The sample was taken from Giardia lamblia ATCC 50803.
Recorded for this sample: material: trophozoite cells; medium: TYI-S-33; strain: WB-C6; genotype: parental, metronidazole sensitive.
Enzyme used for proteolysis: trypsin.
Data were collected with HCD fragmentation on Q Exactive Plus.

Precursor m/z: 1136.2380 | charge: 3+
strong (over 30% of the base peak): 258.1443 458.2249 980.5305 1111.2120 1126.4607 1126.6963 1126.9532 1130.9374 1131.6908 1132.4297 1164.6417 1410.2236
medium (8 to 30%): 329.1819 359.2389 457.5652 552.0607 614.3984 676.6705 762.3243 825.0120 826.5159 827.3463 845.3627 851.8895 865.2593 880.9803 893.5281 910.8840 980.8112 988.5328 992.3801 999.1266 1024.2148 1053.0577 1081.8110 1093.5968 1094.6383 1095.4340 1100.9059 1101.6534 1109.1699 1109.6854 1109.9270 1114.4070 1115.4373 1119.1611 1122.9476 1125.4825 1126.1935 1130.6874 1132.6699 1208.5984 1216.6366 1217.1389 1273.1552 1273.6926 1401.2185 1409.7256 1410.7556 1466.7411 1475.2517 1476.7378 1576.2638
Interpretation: [+57.0215]-SLAEMGDTLNNVETNLQNQIAIHNDAIAALR (prob. 15%) or [+57.0215]-SLAEMGDTLNNVETNLQNQIAIHNDALAALR (prob. 15%)
I/L variants: identical fragment masses.
Neutral mass: 3405.692 Da
Explained peaks for the leading candidate: b2 (258.1443) | b3 (329.1819) | y3 (359.2389) | b4 (458.2249) | y6 (614.3984) | y16(2+) (880.9803) | y9 (980.5305) | y18(2+) (988.5328) | y19(2+) (1053.0577) | y10 (1093.5968) | y11 (1164.6417) | y22(2+) (1216.6366) | y22(2+) iso1 (1217.1389) | y23(2+) (1273.1552) | y26-NH3(2+) (1401.2185) | y26(2+) (1409.7256) | y26(2+) iso1 (1410.2236) | y27-NH3(2+) (1466.7411) | y27(2+) (1475.2517)